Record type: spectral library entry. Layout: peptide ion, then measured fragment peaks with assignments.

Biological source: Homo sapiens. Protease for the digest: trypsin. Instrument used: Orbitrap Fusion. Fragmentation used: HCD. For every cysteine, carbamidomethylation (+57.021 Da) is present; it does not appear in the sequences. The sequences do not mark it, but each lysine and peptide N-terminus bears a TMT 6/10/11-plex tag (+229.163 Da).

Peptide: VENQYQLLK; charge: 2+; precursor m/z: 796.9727
120.0802; I=10.4 | 133.0606; I=3.9 | 136.0750; I=15.4 Imm-Y | 173.1486; I=4.2 | 175.1185; I=11.7 |
175.1556; I=6.1 | 179.0475; I=3.4 | 186.1525; I=4.4 | 188.1596; I=8.8 | 226.2554; I=7.7 |
226.2871; I=5.9 | 230.1129; I=14.4 | 230.1693; I=100.0 cleaved tag | 248.1793; I=13.6 | 272.1707; I=3.4 |
274.1871; I=6.2 | 288.2011; I=6.1 | 292.1279; I=3.5 internal-QY | 301.2425; I=18.6 a1+ | 329.2371; I=18.3 b1+ |
330.2354; I=3.5 | 331.2159; I=3.3 | 359.2113; I=4.6 | 361.2113; I=5.1 | 376.2744; I=37.5 y1+ |
430.2840; I=5.3 a2+ | 458.2794; I=21.2 b2+ | 474.2335; I=3.5 | 489.3574; I=19.0 y2+ | 508.7719; I=4.5 |
544.3299; I=3.4 a3+ | 572.3184; I=11.5 b3+ | 573.3334; I=4.5 | 589.3507; I=5.7 | 602.4465; I=12.2 y3+ |
644.3820; I=5.2 | 672.3855; I=8.3 a4+ | 700.3779; I=21.8 b4+ | 730.5007; I=12.9 y4+ | 744.3754; I=4.6 |
757.4549; I=6.1 | 765.4321; I=3.6 | 788.4628; I=12.8 parent-NH3++ | 831.4620; I=3.4 | 835.4540; I=7.4 a5+ |
863.4449; I=16.4 b5+ | 880.4814; I=4.4 | 893.5618; I=12.0 y5+ | 945.4988; I=4.5 | 963.5032; I=6.9 a6+ |
991.5035; I=23.0 b6+ | 1016.5405; I=4.6 | 1021.6212; I=4.9 y6+ | 1087.5708; I=5.6 b7-NH3+ | 1104.5858; I=16.1 b7+ |
1135.6803; I=6.0 | 1217.6647; I=9.2 b8+ | 1264.7145; I=9.0 y8+ | 1363.7450; I=6.1 | 1364.7705; I=4.7 |
1418.7703; I=5.2 | 1419.7782; I=5.3 | 1434.8087; I=10.6 | 1435.8079; I=21.0
P(correct): 0.99

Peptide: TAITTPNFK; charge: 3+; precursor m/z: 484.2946
120.0808; I=17.2 Imm-F | 125.0712; I=3.4 | 139.0867; I=4.6 | 157.0970; I=3.4 | 167.0815; I=17.3 |
173.1497; I=2.9 | 175.1568; I=2.8 | 176.1606; I=3.0 | 184.1083; I=8.3 internal-PN-CO | 185.0914; I=4.9 |
186.1155; I=2.3 | 195.0757; I=3.5 | 210.1226; I=2.7 | 212.1025; I=34.1 internal-PN | 226.2699; I=27.8 |
230.1698; I=47.7 cleaved tag | 230.1963; I=3.8 | 236.1406; I=3.1 | 248.1806; I=4.4 | 287.1929; I=2.6 |
299.6919; I=9.1 | 303.2229; I=3.5 a1+ | 314.1534; I=4.3 | 331.2180; I=22.1 b1+ | 350.2141; I=3.3 |
359.2125; I=18.0 y4-NH3++ | 362.7318; I=5.6 | 367.7235; I=19.3 y4++ | 368.6270; I=2.7 | 374.2603; I=10.3 a2+ |
375.2712; I=4.0 | 375.7389; I=6.4 | 376.2756; I=66.4 y1+ | 384.2386; I=4.6 | 386.2612; I=2.3 |
401.2590; I=2.6 | 402.1873; I=5.2 | 402.2542; I=100.0 b2+ | 464.8763; I=2.5 | 487.3471; I=13.0 a3+ |
515.3386; I=68.7 b3+ | 522.3408; I=3.3 | 523.3433; I=69.3 y2+ | 523.4427; I=3.9 | 533.3297; I=2.8 |
572.3603; I=15.0 | 588.3893; I=5.7 a4+ | 598.3752; I=54.4 b4-H2O+ | 603.3333; I=4.8 | 616.3853; I=50.8 b4+ |
619.3723; I=2.8 y3-H2O+ | 620.3602; I=28.8 y3-NH3+ | 637.2533; I=3.4 | 637.3854; I=64.2 y3+ | 648.3504; I=12.5 |
649.3635; I=4.6 | 655.4084; I=7.4 | 673.4087; I=8.6 | 689.4402; I=11.8 a5+ | 699.4237; I=16.9 b5-H2O+ |
717.4272; I=28.9 b5+ | 734.4384; I=38.5 y4+ | 1137.2850; I=2.5
P(correct): 0.99

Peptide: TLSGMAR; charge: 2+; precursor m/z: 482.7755
120.0801; I=5.0 | 158.0925; I=16.9 y1-NH3+ | 173.1498; I=5.6 | 175.1015; I=4.2 | 175.1186; I=51.8 y1+ |
175.1555; I=10.3 | 176.1189; I=3.9 | 186.1509; I=8.2 | 188.1591; I=14.7 | 226.2767; I=17.1 |
229.1270; I=10.7 y2-NH3+ | 230.1697; I=100.0 cleaved tag | 247.1964; I=29.6 | 248.1791; I=26.3 | 287.1897; I=5.5 |
303.2210; I=10.9 a1+ | 315.2585; I=4.9 | 322.1841; I=12.1 | 331.2167; I=19.3 b1+ | 343.2513; I=6.2 |
352.1228; I=4.4 | 361.2626; I=4.1 | 376.2744; I=15.0 | 377.2729; I=4.1 | 440.7803; I=5.8 |
444.2985; I=11.2 b2+ | 446.7318; I=5.0 | 452.7334; I=3.8 | 458.2762; I=11.0 | 459.2838; I=14.6 |
460.2910; I=15.8 | 460.7648; I=6.1 | 463.3032; I=9.1 | 473.3182; I=9.4 | 504.2378; I=3.7 |
504.3323; I=9.7 | 505.3409; I=14.8 | 506.3313; I=9.5 | 521.2462; I=4.3 y5+ | 531.3262; I=11.1 b3+ |
545.3234; I=3.5 | 565.2751; I=3.8 | 573.3361; I=6.5 | 587.3370; I=5.0 | 588.3562; I=42.8 b4+ |
589.3521; I=9.0 | 602.2926; I=3.6 | 620.3484; I=6.3 | 621.3519; I=9.3 | 634.3273; I=10.0 y6+ |
642.3286; I=4.6 | 691.4035; I=17.0 | 692.3912; I=3.8 | 718.4052; I=12.1 | 719.4048; I=21.0 b5+ |
734.4456; I=5.2 | 735.3724; I=9.6 | 763.4026; I=3.8 | 789.4202; I=6.8 | 790.4174; I=9.3 b6+ |
791.4326; I=6.2 | 805.4825; I=6.8 | 806.4618; I=23.4 | 807.4221; I=37.5
P(correct): 0.95